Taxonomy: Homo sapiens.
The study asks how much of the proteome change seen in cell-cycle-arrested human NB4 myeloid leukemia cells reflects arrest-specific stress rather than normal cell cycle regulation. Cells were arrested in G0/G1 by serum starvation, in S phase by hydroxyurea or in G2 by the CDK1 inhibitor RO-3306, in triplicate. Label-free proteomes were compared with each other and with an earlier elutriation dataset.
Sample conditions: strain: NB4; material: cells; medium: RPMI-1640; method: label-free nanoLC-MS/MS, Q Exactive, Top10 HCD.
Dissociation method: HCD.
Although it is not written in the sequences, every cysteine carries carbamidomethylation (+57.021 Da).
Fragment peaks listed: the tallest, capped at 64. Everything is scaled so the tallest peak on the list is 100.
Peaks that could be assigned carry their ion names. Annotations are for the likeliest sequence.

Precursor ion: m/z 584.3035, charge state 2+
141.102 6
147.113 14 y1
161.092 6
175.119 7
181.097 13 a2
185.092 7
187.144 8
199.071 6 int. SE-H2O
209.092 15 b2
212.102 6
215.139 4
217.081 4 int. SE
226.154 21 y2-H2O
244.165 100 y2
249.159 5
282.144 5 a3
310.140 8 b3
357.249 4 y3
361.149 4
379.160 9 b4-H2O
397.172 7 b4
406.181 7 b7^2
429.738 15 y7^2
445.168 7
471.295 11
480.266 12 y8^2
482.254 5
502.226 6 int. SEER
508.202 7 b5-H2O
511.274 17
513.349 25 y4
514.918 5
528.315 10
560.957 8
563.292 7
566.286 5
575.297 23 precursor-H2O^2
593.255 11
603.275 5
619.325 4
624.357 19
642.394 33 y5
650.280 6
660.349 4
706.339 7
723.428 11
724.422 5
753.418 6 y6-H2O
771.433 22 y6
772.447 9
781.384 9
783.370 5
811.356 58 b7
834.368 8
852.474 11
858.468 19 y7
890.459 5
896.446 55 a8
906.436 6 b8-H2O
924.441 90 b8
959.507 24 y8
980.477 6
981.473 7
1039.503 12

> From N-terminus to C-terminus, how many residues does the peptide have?
Length: 10 residues.

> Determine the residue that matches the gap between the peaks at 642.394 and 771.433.
The residue matching the gap of 129.039 is glutamate (E), residue mass 129.043.

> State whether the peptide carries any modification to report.
Yes. Modification entry: cyclisation to pyroglutamate on the N-terminus.

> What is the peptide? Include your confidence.
(-17.03)-QPTSEERIPK
Est. probability: 0.99

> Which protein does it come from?
Septin-9 (SEPTIN9, Q9UHD8), residues 329 to 338.